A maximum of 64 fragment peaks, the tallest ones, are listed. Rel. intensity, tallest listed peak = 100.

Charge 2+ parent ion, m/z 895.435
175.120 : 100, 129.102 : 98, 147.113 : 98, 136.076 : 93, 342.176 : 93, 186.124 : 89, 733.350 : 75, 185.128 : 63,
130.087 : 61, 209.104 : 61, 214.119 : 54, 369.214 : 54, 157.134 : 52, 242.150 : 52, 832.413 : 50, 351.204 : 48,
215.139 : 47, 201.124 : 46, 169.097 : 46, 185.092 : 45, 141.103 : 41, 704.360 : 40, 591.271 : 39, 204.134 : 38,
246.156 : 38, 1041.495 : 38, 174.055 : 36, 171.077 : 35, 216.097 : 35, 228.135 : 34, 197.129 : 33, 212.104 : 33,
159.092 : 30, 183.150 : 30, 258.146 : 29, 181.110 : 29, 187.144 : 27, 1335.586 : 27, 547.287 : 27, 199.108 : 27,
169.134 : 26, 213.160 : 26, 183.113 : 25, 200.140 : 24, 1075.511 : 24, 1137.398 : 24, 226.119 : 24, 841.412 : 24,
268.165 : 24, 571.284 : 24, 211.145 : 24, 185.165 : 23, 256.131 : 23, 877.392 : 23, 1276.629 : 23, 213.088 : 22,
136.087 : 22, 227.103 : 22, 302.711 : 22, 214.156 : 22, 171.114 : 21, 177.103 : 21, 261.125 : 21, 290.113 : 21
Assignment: NVQIEMGWVGEQTNGK
Probability: 99%
Mods: none | Formula: C76H120N22O26S | Calculated monoisotopic mass: 1788.8465 Da | Matched intensity: 30% | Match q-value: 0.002 | Organism: Caenorhabditis elegans | Residues whose order the peaks leave open: N1-V2, E5-M6, G7-W8, G10-E11, Q12-N14
Fragment assignments:
mz,ion
147.113,y1
204.134,y2
547.287,y5
733.350,y7
832.413,y8
1075.511,y10
1335.586,y12
214.119,b2
342.176,b3
129.102,y1-H2O
130.087,y1-NH3
186.124,a2
159.092,immonium W

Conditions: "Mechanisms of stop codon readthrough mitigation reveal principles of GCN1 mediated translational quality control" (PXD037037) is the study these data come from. Species in the dataset: Caenorhabditis elegans and Homo sapiens. Digest: trypsin. Instrument used: Q Exactive HF. Fragmentation used: HCD.